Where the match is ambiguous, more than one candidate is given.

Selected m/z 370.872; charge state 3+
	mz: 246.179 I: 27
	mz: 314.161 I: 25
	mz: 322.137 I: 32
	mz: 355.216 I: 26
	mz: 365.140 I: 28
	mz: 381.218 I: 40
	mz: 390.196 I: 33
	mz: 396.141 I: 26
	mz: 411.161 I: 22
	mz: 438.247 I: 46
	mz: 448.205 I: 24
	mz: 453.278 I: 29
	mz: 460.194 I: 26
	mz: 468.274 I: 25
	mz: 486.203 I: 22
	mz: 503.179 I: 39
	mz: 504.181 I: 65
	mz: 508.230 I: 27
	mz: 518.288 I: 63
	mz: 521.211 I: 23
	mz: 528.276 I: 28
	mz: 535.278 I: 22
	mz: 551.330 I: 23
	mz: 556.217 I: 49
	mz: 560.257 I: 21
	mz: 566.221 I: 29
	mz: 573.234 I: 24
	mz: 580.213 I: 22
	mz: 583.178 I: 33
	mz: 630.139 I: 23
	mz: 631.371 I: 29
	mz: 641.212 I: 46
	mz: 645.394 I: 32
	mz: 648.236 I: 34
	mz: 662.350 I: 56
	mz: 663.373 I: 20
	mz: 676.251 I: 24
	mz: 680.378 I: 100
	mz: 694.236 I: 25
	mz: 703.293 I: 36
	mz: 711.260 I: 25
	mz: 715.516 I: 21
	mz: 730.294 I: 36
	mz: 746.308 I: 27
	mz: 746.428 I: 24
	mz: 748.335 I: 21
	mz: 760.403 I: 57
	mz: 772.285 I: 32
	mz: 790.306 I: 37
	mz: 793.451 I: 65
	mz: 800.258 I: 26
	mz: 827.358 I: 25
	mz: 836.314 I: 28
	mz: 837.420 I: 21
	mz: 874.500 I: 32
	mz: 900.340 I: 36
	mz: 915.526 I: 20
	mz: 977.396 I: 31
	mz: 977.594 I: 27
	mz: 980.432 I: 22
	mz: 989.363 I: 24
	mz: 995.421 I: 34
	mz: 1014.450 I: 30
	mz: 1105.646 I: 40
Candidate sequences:
1. VM[Oxidation]ALELGPHK (0.99)
Elemental formula: C49H83N13O14S
Calculated monoisotopic mass: 1109.5903 Da
Bond coverage: 5 of 9
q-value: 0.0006
Protein: L-xylulose reductase (DCXR, Q7Z4W1)
Species: Homo sapiens
Neutral mass: 1109.594 Da
Residues whose order the peaks leave open: V1-A3, P8-K10
Fragment matches: y6 (680.38); y7 (793.45); y6-18 (662.35); y4 (438.25); y3 (381.22); y5 (551.33)

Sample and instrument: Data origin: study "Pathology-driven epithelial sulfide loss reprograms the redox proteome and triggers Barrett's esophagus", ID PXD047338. The sample is from Homo sapiens. Conditions of this sample: material: esophageal biopsy. The sample was digested using trypsin. The mass spectrometer used for acquisition was timsTOF Pro 2.